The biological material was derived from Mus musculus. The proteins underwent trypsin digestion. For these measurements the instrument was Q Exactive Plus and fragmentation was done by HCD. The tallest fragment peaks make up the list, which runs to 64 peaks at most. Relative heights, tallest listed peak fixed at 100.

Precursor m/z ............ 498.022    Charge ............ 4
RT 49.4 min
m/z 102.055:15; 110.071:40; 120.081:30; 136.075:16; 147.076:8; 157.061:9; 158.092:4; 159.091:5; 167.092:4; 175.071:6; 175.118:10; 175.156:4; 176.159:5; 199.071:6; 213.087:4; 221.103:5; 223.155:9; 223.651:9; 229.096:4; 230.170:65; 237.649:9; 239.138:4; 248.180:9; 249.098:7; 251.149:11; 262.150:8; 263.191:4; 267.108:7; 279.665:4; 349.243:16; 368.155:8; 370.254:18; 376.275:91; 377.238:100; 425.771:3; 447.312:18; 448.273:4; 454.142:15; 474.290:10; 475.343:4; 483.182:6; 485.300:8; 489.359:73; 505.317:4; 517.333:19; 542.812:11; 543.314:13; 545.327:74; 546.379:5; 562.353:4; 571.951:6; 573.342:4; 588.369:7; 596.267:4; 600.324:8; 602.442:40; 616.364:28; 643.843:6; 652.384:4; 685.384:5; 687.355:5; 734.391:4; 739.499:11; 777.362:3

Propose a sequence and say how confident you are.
{"(+229.16)-FPAASSDN(+0.98)TEHLIK(+229.16)": "98%"}

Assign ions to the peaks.
377.24 b1, 376.28 y1, 545.33 b3, 489.36 y2, 230.17 whole tag, 602.44 y3, 110.07 H immonium, 120.08 F immonium, 616.36 b4, 517.33 a3, 370.25 y4++, 349.24 a1, 102.06 E immonium, 543.31 y7++ isotope, 739.50 y4, 251.15 internal-HL, 542.81 y7++, 474.29 b2, 157.06 internal-SS-H2O, 223.16 internal-HL-CO, 147.08 internal-SS-CO, 485.30 y6++, 368.16 internal-TEH, 600.32 y8++, 249.10 internal-EH-H2O, 267.11 internal-EH, 588.37 a4, 175.07 internal-SS, 643.84 y9++, 483.18 internal-N(+0.98)TEH, 687.36 y10++, 685.38 b5-H2O, 425.77 y5-H2O++

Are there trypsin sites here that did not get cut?
Missed cleavages: none.

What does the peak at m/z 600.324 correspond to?
m/z 600.324: y8++, the last 8 residues (DNTEHLIK), charge 2+.

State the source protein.
Phosphatidylinositol 3-kinase regulatory subunit alpha (Pik3r1, P26450), residues 275 to 288.

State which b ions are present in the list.
b1, b2, b3 and b4.